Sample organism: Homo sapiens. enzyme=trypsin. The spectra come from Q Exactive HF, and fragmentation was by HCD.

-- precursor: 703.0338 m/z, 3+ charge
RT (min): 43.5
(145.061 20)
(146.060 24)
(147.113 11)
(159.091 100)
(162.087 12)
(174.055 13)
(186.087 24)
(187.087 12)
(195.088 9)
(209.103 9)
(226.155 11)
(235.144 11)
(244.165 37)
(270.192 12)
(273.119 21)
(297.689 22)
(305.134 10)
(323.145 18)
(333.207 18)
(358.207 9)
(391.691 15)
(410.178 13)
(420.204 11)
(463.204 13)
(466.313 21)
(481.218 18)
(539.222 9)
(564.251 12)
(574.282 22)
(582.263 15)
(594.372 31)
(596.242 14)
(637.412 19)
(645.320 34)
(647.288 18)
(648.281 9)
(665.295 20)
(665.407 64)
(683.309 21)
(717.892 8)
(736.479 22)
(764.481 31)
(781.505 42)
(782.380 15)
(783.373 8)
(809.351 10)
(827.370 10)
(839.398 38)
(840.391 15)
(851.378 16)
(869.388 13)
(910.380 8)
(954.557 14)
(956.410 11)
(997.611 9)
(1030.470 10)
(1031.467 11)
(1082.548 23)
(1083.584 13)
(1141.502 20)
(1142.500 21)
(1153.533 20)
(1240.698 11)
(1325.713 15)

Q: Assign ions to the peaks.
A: y_1 147.113, Imm-W 159.091, int GH 195.088, int HA 209.103, y_2-H2O 226.155, y_2 244.165, b_2 270.192, b_5^2+ 297.689, b_6^2+ 333.207, y_3 358.207, y_7^2+ 391.691, y_8^2+ 420.204, b_4 466.313, y_5 574.282, b_5 594.372, a_6 637.412, y_6 645.320, b_6 665.407, a_7 736.479, b_7 764.481, y_7 782.380, y_8 839.398, b_8 954.557, y_11 1153.533, b_12 1325.713

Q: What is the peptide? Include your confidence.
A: RIPVQAVW[Trp->Kynurenin]AGWGHASENPK - 0.90

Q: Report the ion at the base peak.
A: The peak at m/z 159.091 comes from Imm-W, that is, the immonium ion of tryptophan.

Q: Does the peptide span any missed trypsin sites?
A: 1 missed, following R1.

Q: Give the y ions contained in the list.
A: y1, y2, y3, y5, y6, y7, y8 and y11.